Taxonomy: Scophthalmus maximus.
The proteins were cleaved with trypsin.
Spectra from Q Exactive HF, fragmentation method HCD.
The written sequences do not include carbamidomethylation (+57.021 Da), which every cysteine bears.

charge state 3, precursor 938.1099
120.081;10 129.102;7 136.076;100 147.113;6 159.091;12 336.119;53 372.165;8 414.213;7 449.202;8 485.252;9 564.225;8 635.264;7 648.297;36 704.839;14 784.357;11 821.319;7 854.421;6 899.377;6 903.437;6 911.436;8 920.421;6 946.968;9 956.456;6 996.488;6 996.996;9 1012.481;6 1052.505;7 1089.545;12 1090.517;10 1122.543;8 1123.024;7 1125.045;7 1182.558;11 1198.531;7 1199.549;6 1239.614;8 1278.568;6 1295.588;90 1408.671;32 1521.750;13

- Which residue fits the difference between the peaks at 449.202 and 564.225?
  Between the peaks lies a gap of 115.023, matching aspartate (D), for which the residue mass is 115.027.

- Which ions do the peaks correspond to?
  147.113: y1 +K, 784.357: y7, 899.377: y8 +D, 1198.531: y11 +GEI, 1295.588: y12 +P, 648.297: y12^2, 1408.671: y13 +L, 704.839: y13^2, 1521.750: y14 +I, 854.421: y15^2 +W, 911.436: y16^2 +N, 946.968: y17^2 +A, 996.488: y18^2 +V, 1125.045: y21^2 +AGE, 1182.558: y22^2 +D, 336.119: b3 +DGY, 449.202: b4 +L, 564.225: b5 +D, 635.264: b6 +A, 129.102: y1-H2O, 1278.568: y12-NH3, 1052.505: y19-NH3^2, 372.165: int ANW, 414.213: int NWI, 485.252: int ANWI, 136.076: Y immonium, 159.091: W immonium, 996.996: y18^2 13C

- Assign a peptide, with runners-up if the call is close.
  DGYLDAGEVANWILPGEIDHADNEAK (0.99)

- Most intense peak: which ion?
  That's Y immonium at m/z 136.076, in other words the immonium ion of tyrosine.

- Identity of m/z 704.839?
  m/z 704.839: y13^2, the last 13 residues (LPGEIDHADNEAK), charge 2+.

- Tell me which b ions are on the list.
  b3, b4, b5 and b6.

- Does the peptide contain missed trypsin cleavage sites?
  No.